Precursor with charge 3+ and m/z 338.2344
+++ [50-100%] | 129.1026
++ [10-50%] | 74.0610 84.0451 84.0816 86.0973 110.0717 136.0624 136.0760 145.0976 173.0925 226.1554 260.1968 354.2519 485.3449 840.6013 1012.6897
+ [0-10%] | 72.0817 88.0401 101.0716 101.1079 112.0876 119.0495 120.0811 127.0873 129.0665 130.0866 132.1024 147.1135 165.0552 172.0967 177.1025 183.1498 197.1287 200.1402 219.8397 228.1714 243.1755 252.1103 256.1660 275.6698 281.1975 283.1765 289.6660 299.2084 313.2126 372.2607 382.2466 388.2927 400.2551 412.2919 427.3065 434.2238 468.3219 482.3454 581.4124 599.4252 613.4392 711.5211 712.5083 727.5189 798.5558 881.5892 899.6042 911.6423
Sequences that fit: {"TAKVKPKKL": "99%"}
Modified residues: none | Formula: C47H89N13O11 | Calculated monoisotopic mass: 1011.6805 Da | Error: +0.9 ppm | Intensity explained: 59% | Backbone bonds with an ion: 8 of 8 | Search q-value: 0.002 | Protein: Liprin-beta-1 (PPFIBP1, Q86W92) | Position in protein: 897-905 | Protein's organism: Homo sapiens
Explained peaks: 86.0973 -> immonium L/I, 145.0976 -> a2, 74.0610 -> a1, 84.0816 -> immonium K-NH3, 485.3449 -> y4, 226.1554 -> internal-KP, 1012.6897 -> parent, 260.1968 -> y2, 840.6013 -> y7, 173.0925 -> b2, 354.2519 -> internal-KPK, 911.6423 -> y8, 712.5083 -> y6, 200.1402 -> internal-AK, 613.4392 -> y5, 132.1024 -> y1, 228.1714 -> internal-KV, 400.2551 -> b4, 72.0817 -> immonium V, 243.1755 -> y4++, 388.2927 -> y3, 299.2084 -> internal-AKV, 372.2607 -> a4, 382.2466 -> b4-H2O, 101.1079 -> immonium K, 482.3454 -> internal-KPKK, 881.5892 -> b8, 256.1660 -> b5-NH3++, 412.2919 -> y7-NH3++, 468.3219 -> y4-NH3, 283.1765 -> b3-H2O

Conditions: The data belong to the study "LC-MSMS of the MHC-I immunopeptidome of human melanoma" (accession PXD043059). The sample was prepared from Homo sapiens. Conditions of this sample: extract: MHC class I immunoprecipitated peptides. These peptides were analyzed without prior protease digestion. The peptides were measured on orbitrap.